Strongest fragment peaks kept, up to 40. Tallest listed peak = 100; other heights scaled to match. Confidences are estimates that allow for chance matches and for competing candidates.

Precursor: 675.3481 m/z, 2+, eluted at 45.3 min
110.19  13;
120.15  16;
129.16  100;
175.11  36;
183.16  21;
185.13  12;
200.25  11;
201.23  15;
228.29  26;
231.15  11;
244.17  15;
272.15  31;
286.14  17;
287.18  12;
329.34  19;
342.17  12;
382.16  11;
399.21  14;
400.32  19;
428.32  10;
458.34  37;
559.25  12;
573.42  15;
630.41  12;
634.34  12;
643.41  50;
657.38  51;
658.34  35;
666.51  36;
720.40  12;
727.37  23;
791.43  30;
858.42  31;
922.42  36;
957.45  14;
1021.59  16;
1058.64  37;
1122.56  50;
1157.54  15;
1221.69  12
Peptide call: KVTVMAM(+15.99)DSVPR [high]
Modifications: oxidation on M7 | Elemental formula: C56H100N16O18S2 | Calculated mass: 1348.6843 Da | Precursor error: -2.0 ppm | Matched intensity: 46% | Cleavages seen: 10 of 11 | Measured neutral mass: 1348.682 Da | Order not shown by the fragments: S9-V10
Matched peaks: y1 = 175.11, a2 = 200.25, b2 = 228.29, y2 = 272.15, b3 = 329.34, a4 = 400.32, b4 = 428.32, y4 = 458.34, b5 = 559.25, y5 = 573.42, b6 = 630.41, p-H2O^2 = 666.51, y6 = 720.40, y7 = 791.43, y8 = 922.42, y9 = 1021.59, y10 = 1122.56, b11-H2O = 1157.54, y11 = 1221.69

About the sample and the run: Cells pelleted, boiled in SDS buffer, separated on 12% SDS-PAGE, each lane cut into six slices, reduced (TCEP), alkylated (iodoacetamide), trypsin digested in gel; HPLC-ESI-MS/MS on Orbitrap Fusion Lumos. Experimental condition: organism: Salmonella enterica serovar Typhimurium; material: cells; medium: M9CA medium with glucose. The proteins had been digested by trypsin. The instrument was Orbitrap Fusion Lumos. Low-resolution MS/MS; allow 0.5 m/z on fragment masses.